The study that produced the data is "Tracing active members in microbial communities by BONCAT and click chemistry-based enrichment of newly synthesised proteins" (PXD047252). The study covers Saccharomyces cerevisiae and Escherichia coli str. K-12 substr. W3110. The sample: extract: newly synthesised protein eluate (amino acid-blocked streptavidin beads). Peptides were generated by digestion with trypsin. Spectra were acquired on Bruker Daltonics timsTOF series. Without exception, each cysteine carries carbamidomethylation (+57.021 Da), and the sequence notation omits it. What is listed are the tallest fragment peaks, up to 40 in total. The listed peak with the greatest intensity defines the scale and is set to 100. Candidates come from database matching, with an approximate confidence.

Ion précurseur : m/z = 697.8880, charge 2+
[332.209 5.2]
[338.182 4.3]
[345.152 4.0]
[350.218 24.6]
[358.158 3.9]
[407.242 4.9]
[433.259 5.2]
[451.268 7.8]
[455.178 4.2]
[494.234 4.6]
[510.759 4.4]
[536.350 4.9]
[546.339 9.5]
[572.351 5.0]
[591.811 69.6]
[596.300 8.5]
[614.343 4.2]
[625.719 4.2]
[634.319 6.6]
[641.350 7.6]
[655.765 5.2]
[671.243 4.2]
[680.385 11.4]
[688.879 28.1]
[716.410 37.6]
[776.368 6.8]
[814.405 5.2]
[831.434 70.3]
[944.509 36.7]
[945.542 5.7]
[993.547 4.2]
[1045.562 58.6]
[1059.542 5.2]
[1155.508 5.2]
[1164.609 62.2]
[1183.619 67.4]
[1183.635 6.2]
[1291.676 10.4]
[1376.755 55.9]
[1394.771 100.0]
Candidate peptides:
- LVHTLN[Deamidated]GSGLAVGR (near certain)
Modified residues: deamidation on N6
Formula: C60H103N19O19
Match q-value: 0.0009
Protein: Serine--tRNA ligase (serS, P0A8L3)
Species: Escherichia coli
Neutral mass: 1393.761 Da
Matched peaks:
| m/z | ion |
|---|---|
| 332.209 | b3-H2O |
| 338.182 | internal-VHT |
| 350.218 | b3 |
| 433.259 | b4-H2O |
| 451.268 | b4 |
| 546.339 | b5-H2O |
| 572.351 | y6 |
| 591.811 | y12^2+ |
| 641.350 | y13^2+ |
| 688.879 | precursor-H2O^2+ |
| 716.410 | y8 |
| 814.405 | y9-NH3 |
| 831.434 | y9 |
| 944.509 | y10 |
| 993.547 | b10 |
| 1045.562 | y11 |
| 1164.609 | y12-H2O |
| 1394.771 | precursor |